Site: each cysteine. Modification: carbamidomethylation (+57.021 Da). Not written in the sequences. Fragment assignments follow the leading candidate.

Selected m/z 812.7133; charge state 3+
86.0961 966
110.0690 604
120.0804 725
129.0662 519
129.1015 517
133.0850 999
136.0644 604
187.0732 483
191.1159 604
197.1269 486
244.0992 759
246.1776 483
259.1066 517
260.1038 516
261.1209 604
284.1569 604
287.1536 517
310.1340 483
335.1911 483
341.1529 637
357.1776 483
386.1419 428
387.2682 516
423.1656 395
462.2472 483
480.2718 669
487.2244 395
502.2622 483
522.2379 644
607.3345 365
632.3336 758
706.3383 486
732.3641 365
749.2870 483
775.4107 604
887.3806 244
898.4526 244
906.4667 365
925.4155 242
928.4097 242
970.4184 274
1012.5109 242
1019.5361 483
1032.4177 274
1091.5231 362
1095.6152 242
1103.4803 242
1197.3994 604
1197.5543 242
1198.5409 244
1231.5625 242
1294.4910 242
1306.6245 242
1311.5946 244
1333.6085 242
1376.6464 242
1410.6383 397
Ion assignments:
y_3 +VLR 387.2682
y_6 +CLD 775.4107
y_7 +M 906.4667
y_8 +I 1019.5361
y_13 2+ 732.3641
L/I immonium 86.0961
Potential peptides:
1. EM(+15.99)PVNSIWEGSGNIMCLDVLR	very likely, 90%
PTMs: oxidation on M2
Elemental formula: C103H166N28O34S3
Monoisotopic mass: 2435.1283 Da
Mass error: -4.2 ppm
Intensity explained: 13%
Bond coverage: 5 of 20
From protein: Putative acyl-CoA dehydrogenase AidB (aidB, P33224)
Protein positions: 417-437
Organism: Escherichia coli
Observed mass: 2435.118 Da
Stretches of unproven order: E1-W8, E9-N13, C16-D18, V19-R21

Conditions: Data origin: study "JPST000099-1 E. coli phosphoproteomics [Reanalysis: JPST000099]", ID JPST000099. Sampled organism(s): Escherichia coli. Sample conditions: extract: phosphopeptide enrichment. The sample was digested using trypsin. The mass spectrometer used for acquisition was TripleTOF 5600.